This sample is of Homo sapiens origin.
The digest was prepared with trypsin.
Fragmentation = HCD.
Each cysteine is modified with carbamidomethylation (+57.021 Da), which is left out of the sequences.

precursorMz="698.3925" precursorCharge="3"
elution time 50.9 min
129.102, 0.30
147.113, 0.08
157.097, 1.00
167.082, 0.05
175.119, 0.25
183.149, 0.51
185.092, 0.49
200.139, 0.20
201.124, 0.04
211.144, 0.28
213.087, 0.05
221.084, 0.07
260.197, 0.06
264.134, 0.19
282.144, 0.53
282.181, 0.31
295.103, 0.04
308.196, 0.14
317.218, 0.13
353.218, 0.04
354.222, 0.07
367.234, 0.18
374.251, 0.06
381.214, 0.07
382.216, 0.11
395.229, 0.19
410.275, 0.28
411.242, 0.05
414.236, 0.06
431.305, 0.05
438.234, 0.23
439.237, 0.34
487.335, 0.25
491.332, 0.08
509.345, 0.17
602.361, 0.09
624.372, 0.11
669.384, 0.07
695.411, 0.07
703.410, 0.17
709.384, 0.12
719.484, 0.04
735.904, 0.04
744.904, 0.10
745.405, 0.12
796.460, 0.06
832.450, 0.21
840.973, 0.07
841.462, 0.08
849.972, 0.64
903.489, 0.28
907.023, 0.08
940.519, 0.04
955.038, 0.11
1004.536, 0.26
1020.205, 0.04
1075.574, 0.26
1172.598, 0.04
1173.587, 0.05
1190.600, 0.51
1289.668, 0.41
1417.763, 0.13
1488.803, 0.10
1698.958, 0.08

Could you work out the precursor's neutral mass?
(m/z − 1.00728) × 3 = 2092.156 Da.

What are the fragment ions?
175.119 y(1), 374.251 y(3), 487.335 y(4), 602.361 y(5), 703.410 y(6), 832.450 y(7), 903.489 y(8), 1004.536 y(9), 1075.574 y(10), 1190.600 y(11), 1289.668 y(12), 1417.763 y(13), 709.384 y(13)^2, 1488.803 y(14), 744.904 y(14)^2, 849.972 y(16)^2, 955.038 y(18)^2, 669.384 y(19)^3, 185.092 b(2), 282.144 b(3), 395.229 b(4), 1172.598 y(11)-H2O, 735.904 y(14)-H2O^2, 840.973 y(16)-H2O^2, 841.462 y(16)-NH3^2, 167.082 b(2)-H2O, 264.134 b(3)-H2O, 157.097 a(2), 367.234 a(4), 183.149 int PI-CO, 200.139 int AK, 211.144 int PI, 282.181 int PLA, 308.196 int PPI, 410.275 int PLAK, 414.236 int AKVD, 509.345 int PLAKV, 624.372 int PLAKVD, 745.405 y(14)^2 13C

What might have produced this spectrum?
SPPIPLAKVDATAETDLAKR
Confidence: 99%